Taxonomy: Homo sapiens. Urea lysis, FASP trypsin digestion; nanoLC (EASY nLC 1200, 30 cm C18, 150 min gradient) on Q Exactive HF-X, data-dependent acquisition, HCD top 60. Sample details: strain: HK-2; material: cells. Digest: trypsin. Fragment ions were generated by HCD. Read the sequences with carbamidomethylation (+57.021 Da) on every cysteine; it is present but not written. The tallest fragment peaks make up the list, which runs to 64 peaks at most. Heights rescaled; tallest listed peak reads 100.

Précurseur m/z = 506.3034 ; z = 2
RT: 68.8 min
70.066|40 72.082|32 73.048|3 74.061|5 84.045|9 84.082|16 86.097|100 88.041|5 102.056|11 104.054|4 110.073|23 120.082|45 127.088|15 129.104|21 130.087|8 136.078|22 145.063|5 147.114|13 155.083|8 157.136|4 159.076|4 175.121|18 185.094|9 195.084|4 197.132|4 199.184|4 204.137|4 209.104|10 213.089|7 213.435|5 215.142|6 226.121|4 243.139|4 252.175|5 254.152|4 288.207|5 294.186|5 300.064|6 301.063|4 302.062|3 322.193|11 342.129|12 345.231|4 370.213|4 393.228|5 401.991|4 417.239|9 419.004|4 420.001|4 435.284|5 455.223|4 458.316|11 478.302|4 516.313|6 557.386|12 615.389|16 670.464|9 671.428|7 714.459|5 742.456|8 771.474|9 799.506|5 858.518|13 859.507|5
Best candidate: DPELVLLGR (confident)
Modifications: none
Elemental formula: C45H78N12O14
Theoretical neutral mass: 1010.5760 Da
Precursor mass error: +16.0 ppm
Intensity explained: 43%
Bond coverage: 6 of 8
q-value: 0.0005
Source protein: Selenoprotein M (SELENOM, Q8WWX9)
Protein positions: 79-87
Organism: Homo sapiens
Precursor neutral mass: 1010.592 Da
Peptide ends: one end was not made by the enzyme
Fragment ions: 86.10 = Imm-L/I, 70.07 = Imm-P, 72.08 = Imm-V, 175.12 = y1, 557.39 = y5, 342.13 = b3, 458.32 = y4, 102.06 = Imm-E, 185.09 = a2, 84.05 = Imm-E-H2O, 670.46 = y6, 213.09 = b2, 799.51 = y7, 88.04 = a1, 455.22 = b4, 345.23 = y3